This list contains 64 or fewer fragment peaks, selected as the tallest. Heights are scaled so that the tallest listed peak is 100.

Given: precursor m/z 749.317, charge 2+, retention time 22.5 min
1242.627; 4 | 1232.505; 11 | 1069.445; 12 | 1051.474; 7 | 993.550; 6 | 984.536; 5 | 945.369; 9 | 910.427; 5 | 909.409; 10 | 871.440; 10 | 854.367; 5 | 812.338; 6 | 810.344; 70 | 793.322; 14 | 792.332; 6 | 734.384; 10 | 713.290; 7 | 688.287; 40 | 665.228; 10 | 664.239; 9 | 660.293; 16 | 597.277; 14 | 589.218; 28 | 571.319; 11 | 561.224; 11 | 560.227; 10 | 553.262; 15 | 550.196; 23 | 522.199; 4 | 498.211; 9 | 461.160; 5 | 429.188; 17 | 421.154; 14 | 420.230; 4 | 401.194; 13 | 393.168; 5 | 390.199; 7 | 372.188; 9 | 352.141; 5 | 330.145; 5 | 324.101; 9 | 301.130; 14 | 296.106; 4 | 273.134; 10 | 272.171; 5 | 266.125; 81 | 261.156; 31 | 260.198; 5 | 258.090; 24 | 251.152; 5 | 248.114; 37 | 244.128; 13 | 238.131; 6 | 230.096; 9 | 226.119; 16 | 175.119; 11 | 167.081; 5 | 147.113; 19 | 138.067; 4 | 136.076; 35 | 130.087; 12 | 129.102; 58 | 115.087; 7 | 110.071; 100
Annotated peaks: 147.113: y1 +K, 261.156: y2 +N, 390.199: y3 +E, 553.262: y4 +Y, 713.290: y5 +C[Carbamidomethyl], 810.344: y6 +P, 909.409: y7 +V, 1069.445: y8 +C[Carbamidomethyl], 1232.505: y9 +Y, 266.125: b3 +GAH, 429.188: b4 +Y, 589.218: b5 +C[Carbamidomethyl], 688.287: b6 +V, 945.369: b8 +PC[Carbamidomethyl], 129.102: y1-H2O, 130.087: y1-NH3, 244.128: y2-NH3, 372.188: y3-H2O, 792.332: y6-H2O, 793.322: y6-NH3, 248.114: b3-H2O, 238.131: a3, 401.194: a4, 561.224: a5, 660.293: a6, 230.096: internal PC[Carbamidomethyl]-CO, 258.090: internal PC[Carbamidomethyl], 273.134: internal HY-CO, 296.106: internal YC[Carbamidomethyl]-CO, 301.130: internal HY, 324.101: internal YC[Carbamidomethyl], 421.154: internal PC[Carbamidomethyl]Y, 461.160: internal HYC[Carbamidomethyl], 550.196: internal PC[Carbamidomethyl]YE, 560.227: internal HYC[Carbamidomethyl]V, 664.239: internal PC[Carbamidomethyl]YEN, 110.071: immonium H, 136.076: immonium Y
ID: GAHYC[Carbamidomethyl]VPC[Carbamidomethyl]YENK
Confidence: 0.99
Not ruled out: n/a
Mods: carbamidomethylation on C5 and carbamidomethylation on C8
Elemental formula: C64H92N18O20S2
Calculated mass: 1496.6177 Da
Intensity explained: 82%
Backbone bonds with an ion: 9 of 11
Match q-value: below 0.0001
From protein: Four and a half LIM domains protein 3 (FHL3, Q13643)
Protein positions: 146-157
Taxon: Homo sapiens
Order not fixed by the main ion series: G1-H3

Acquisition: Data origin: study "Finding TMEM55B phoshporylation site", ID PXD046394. Sample origin: Homo sapiens. Sample conditions: strain: U2OS; material: cells; genotype: TMEM55B wild type-GFP expression (adenovirus); treatment: sodium arsenite; dose: 300 µM; time: 2 h; extract: GFP pull-down, gel band, chymotrypsin digest. Measured on Orbitrap Fusion Lumos (HCD).